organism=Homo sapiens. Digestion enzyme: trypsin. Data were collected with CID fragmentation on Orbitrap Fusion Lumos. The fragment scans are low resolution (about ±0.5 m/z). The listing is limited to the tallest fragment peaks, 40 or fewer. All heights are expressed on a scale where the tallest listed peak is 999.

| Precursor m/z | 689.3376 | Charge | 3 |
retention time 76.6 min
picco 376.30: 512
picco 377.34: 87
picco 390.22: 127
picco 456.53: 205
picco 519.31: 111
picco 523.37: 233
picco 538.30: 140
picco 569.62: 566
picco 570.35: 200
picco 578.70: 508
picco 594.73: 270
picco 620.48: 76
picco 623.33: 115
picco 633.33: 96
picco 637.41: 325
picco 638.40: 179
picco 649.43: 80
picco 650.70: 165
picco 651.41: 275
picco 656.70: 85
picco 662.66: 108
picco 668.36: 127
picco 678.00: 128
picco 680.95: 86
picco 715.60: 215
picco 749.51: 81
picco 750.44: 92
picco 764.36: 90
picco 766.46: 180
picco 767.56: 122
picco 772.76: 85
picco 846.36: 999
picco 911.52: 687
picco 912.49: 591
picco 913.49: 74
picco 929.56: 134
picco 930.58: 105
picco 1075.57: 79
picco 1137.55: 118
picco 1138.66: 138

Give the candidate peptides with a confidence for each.
[+229.1629]-AGYQDM[+15.9949]PEYENFK[+229.1629]
Est. probability: 99%

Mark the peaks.
* 376.30 = y_1
* 377.34 = y_1 isotope
* 456.53 = b_6 2+
* 523.37 = y_2
* 569.62 = b_8 2+
* 578.70 = y_7 2+
* 620.48 = y_3-NH3
* 637.41 = y_3
* 638.40 = y_3 isotope
* 649.43 = b_4
* 650.70 = b_9 2+
* 715.60 = b_10 2+
* 764.36 = b_5
* 766.46 = y_4
* 846.36 = b_12 2+
* 911.52 = b_6
* 929.56 = y_5
* 1137.55 = b_8

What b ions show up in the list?
b4, b5, b6, b8, b9, b10 and b12.

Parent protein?
Protein transport protein Sec23B (SEC23B, Q15437), residues 672 to 684.

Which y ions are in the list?
y1, y2, y3, y4, y5 and y7.

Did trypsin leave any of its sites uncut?
The peptide contains none.